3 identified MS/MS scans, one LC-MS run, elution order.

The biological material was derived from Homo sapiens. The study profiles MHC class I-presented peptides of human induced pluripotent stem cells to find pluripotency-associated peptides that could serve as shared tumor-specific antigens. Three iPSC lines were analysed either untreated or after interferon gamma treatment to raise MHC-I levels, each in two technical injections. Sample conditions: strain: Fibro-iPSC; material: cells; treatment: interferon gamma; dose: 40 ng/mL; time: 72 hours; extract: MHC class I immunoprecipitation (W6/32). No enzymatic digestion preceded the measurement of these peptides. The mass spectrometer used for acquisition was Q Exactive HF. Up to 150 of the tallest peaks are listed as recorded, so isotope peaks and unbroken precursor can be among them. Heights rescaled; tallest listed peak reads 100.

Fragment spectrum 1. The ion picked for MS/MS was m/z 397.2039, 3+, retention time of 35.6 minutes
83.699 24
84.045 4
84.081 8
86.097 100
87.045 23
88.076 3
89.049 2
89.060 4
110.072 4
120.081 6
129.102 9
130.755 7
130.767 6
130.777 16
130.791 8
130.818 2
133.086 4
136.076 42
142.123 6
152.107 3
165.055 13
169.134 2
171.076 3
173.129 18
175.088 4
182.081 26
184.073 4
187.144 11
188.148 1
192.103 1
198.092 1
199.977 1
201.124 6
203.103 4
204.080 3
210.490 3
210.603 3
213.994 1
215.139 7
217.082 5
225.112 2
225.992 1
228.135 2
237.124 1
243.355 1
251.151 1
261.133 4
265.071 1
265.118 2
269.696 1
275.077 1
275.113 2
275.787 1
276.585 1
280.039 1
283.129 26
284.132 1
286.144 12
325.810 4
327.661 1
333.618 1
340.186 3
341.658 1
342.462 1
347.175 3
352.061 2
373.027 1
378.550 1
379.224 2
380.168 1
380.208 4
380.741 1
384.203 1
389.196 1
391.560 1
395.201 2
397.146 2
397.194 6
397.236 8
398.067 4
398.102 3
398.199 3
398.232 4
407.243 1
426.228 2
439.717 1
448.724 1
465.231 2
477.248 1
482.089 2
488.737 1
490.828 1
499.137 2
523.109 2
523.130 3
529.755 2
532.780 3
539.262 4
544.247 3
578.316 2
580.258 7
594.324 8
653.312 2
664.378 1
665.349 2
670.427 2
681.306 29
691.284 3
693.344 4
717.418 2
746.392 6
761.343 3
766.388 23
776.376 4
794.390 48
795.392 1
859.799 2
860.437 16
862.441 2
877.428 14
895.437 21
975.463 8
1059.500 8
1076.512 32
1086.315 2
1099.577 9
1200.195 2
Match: LTDNGRHITY (0.98)
Mods: none
Precursor error: +1.0 ppm
Explained intensity: 42%
Peak labels: 182.081: y1, 283.129: y2, 746.392: y6, 860.437: y7, 975.463: y8, 1076.512: y9, 215.139: b2, 794.390: b7, 265.118: y2-H2O, 529.755: y9-H2O 2+, 776.376: b7-H2O, 187.144: a2, 217.082: internal-TD, 251.151: internal-HI, 465.231: internal-NGRH, 86.097: imm L/I, 110.072: imm H, 136.076: imm Y, 188.148: a2 iso1, 284.132: y2 iso1, 795.392: b7 iso1

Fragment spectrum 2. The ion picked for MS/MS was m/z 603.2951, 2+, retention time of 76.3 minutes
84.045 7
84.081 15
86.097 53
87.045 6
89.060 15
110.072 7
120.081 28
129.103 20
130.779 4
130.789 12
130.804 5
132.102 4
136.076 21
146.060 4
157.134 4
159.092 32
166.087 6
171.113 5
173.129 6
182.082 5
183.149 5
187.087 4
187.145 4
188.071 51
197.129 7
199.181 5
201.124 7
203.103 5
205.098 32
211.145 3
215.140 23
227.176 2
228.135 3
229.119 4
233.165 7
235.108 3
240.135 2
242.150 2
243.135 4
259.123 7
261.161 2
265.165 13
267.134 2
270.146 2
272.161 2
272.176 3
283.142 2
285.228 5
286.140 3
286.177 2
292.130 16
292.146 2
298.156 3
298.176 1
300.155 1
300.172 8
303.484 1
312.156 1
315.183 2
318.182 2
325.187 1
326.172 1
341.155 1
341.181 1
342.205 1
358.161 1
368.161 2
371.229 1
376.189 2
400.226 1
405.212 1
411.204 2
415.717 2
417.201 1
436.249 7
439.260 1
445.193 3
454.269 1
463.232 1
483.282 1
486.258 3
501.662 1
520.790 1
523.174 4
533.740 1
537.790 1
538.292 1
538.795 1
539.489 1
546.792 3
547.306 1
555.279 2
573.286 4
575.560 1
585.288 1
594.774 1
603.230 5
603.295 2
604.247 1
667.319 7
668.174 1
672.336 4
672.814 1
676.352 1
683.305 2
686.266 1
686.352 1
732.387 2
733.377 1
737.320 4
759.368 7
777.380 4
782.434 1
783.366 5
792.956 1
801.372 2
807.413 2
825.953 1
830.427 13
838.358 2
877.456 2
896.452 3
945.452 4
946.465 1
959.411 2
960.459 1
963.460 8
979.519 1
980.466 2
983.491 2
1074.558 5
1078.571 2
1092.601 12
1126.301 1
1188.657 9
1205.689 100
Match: EIWKEDLSW (0.95)
Mods: none
Precursor error: -0.7 ppm
Explained intensity: 29%
Peak labels: 205.098: y1, 292.130: y2, 405.212: y3, 777.380: y6, 963.460: y7, 243.135: b2, 686.352: b5, 801.372: b6, 187.087: y1-H2O, 759.368: y6-H2O, 945.452: y7-H2O, 411.204: b3-H2O, 783.366: b6-H2O, 896.452: b7-H2O, 983.491: b8-H2O, 215.140: a2, 603.295: prec 2+, 358.161: internal-EDL, 445.193: internal-EDLS, 486.258: internal-KEDL, 84.045: imm E-H2O, 84.081: imm K-NH3, 86.097: imm L/I, 159.092: imm W

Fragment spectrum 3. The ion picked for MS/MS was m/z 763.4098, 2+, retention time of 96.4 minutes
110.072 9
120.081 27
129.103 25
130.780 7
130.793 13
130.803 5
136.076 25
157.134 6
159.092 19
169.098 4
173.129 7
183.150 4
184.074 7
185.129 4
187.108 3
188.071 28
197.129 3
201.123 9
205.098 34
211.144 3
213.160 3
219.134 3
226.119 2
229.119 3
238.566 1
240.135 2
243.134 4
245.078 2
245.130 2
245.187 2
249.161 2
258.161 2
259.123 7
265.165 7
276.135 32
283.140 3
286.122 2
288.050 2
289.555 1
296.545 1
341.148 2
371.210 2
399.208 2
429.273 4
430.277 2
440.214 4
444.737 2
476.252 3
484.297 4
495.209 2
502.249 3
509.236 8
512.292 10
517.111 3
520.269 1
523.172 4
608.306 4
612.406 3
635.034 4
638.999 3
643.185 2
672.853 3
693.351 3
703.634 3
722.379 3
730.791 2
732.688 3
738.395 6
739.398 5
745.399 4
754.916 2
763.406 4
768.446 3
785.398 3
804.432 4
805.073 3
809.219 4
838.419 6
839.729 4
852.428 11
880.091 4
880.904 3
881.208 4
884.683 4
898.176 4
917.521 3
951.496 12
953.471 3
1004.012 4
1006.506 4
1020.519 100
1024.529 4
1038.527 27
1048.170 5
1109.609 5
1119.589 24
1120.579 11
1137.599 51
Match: LPMGLPENVSVIAW (0.99)
Mods: none
Precursor error: +2.6 ppm
Explained intensity: 53%
Peak labels: 205.098: y1, 276.135: y2, 211.144: b2, 399.208: b4, 512.292: b5, 738.395: b7, 852.428: b8, 951.496: b9, 1038.527: b10, 1137.599: b11, 371.210: y3-H2O, 1109.609: y10-H2O, 1020.519: b10-H2O, 1119.589: b11-H2O, 1120.579: b11-NH3, 183.150: a2, 484.297: a5, 763.406: prec 2+, 157.134: internal-IA-CO, 169.098: internal-VS-H2O, 185.129: internal-IA, 187.108: internal-VS, 213.160: internal-VI, 286.122: internal-PMG, 341.148: internal-PEN, 440.214: internal-PENV, 159.092: imm W, 739.398: b7 iso1